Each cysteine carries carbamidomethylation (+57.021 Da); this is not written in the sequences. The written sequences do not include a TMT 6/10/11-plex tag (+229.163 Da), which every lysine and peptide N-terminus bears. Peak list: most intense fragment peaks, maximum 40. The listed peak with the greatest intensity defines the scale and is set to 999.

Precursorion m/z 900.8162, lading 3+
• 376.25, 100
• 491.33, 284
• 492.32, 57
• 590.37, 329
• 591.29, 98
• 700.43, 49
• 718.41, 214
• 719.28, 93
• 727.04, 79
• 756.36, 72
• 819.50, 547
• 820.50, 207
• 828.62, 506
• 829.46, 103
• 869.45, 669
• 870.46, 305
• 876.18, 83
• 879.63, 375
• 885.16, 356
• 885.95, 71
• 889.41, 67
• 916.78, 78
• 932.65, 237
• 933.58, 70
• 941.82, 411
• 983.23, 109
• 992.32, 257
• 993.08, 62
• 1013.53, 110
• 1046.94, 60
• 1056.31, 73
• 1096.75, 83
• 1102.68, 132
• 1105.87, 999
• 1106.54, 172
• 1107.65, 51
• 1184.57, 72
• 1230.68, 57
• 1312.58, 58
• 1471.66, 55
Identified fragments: 376.25 is y1; 491.33 is y2; 492.32 is y2 13C; 590.37 is y3; 718.41 is y4; 719.28 is y4 13C; 727.04 is b11-H2O(2+); 756.36 is b4; 819.50 is y5; 820.50 is y5 13C; 828.62 is b13(2+); 869.45 is b5; 870.46 is b5 13C; 876.18 is b14-H2O(2+); 885.16 is b14(2+); 916.78 is y15(2+); 932.65 is y6; 933.58 is y6 13C; 941.82 is b15(2+); 983.23 is b16-H2O(2+); 992.32 is b16(2+); 1056.31 is b17(2+); 1096.75 is b18-H2O(2+); 1102.68 is y8; 1105.87 is b18(2+); 1184.57 is b8; 1230.68 is y9; 1312.58 is b9
First choice: YSEFLPSMQSAQGLITQVDK
Match confidence: 0.99
Modified residues: only the fixed ones
Chemical formula: C115[13C]8H196N26[15N]2O37S
Calculated mass: 2699.4246 Da
Intensity explained: 84%
Cleavages seen: 13 of 19
From protein: Centromere/kinetochore protein zw10 homolog (ZW10, O43264)
Taxon: Homo sapiens
Precursor neutral mass: 2699.427 Da
Residues the ladder does not order: Y1-F4, P6-M8, S10-A11

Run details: The sample was sourced from Homo sapiens. Peptides were generated by digestion with trypsin. The peptide ions were fragmented by CID; the mass spectrometer was Orbitrap Fusion Lumos. MS2 resolution: low (0.5 m/z tolerance).